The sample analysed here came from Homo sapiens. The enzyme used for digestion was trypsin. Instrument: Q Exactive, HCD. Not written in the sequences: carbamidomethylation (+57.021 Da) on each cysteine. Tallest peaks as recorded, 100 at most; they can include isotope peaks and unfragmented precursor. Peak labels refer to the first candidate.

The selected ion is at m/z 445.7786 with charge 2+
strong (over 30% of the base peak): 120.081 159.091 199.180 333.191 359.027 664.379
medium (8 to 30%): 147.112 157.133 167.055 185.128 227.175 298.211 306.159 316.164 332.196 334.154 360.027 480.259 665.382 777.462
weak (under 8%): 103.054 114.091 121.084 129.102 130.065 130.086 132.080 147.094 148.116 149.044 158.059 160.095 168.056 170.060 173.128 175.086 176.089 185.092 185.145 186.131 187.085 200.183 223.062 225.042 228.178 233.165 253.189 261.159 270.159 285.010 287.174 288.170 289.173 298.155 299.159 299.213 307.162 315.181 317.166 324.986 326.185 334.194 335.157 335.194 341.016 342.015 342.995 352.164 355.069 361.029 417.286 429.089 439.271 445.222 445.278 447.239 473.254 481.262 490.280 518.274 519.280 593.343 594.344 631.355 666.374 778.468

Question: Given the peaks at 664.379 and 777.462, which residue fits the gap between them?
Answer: Gap of 113.083 observed, consistent with residue mass 113.084 for leucine or isoleucine (L/I).

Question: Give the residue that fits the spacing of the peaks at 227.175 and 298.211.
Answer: The interval measures 71.036 and matches alanine (A), residue mass 71.037.

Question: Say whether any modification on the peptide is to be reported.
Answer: Negative.

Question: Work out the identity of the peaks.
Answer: 147.112 y1, 333.191 y2, 480.259 y3, 593.343 y4, 664.379 y5, 777.462 y6, 227.175 b2, 298.211 b3, 129.102 y1-H2O, 130.086 y1-NH3, 315.181 y2-H2O, 316.164 y2-NH3, 199.180 a2, 157.133 IA-CO internal, 185.128 IA internal, 233.165 LF-CO internal, 261.159 LF internal, 306.159 FW-CO internal, 332.196 ALF internal, 334.154 FW internal, 445.278 IALF internal, 447.239 LFW internal, 518.274 ALFW internal, 120.081 immonium F, 159.091 immonium W, 121.084 immonium F 13C, 148.116 y1 13C, 160.095 immonium W 13C, 186.131 IA internal 13C, 200.183 a2 13C, 228.178 b2 13C, 299.213 b3 13C, 307.162 FW-CO internal 13C, 317.166 y2-NH3 13C, 334.194 y2 13C, 335.157 FW internal 13C, 335.194 y2 13C2, 481.262 y3 13C, 519.280 ALFW internal 13C, 594.344 y4 13C, 665.382 y5 13C, 778.468 y6 13C

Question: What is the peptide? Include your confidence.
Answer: LIALFWK - 99%

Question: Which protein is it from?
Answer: DNA-directed RNA polymerase I subunit RPA1 (POLR1A, O95602), residues 191 to 197 (shared; other genes: 2).

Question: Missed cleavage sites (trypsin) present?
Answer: There are none.